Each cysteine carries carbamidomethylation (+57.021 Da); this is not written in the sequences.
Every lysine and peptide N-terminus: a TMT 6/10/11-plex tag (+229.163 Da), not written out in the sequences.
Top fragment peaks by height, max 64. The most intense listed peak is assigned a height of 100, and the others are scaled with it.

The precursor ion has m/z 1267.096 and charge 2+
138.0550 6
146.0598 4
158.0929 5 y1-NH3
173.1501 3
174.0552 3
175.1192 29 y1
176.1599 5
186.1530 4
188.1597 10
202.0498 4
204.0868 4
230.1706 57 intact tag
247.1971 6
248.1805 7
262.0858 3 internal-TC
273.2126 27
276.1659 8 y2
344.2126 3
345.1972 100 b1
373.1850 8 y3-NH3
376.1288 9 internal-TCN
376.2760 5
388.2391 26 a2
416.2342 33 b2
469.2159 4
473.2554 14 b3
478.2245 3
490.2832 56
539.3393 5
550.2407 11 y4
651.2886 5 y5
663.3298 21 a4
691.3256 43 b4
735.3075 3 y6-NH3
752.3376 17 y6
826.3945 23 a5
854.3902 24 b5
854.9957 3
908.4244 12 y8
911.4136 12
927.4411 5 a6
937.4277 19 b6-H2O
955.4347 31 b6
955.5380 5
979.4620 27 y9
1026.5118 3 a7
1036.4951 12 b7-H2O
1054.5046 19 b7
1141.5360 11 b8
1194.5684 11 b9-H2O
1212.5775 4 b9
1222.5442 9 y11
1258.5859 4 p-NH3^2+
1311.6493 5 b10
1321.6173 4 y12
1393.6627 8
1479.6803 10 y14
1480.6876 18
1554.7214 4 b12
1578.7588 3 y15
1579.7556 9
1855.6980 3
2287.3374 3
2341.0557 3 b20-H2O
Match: DAGW(diox)YTVSAVNEAGVTTCNTR
Confidence in the match: strong
Theoretical neutral mass: 2532.1754 Da
Share of listed intensity explained: 74%
Bonds covered: 17 of 20
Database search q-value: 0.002
From protein: Myotilin (Myot, Q9JIF9)
Protein positions: 415-435
Protein's organism: Mus musculus
Measured neutral mass: 2532.177 Da

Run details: Organism(s): Mus musculus. Digestion of the proteins employed trypsin. Measured on Q Exactive (HCD).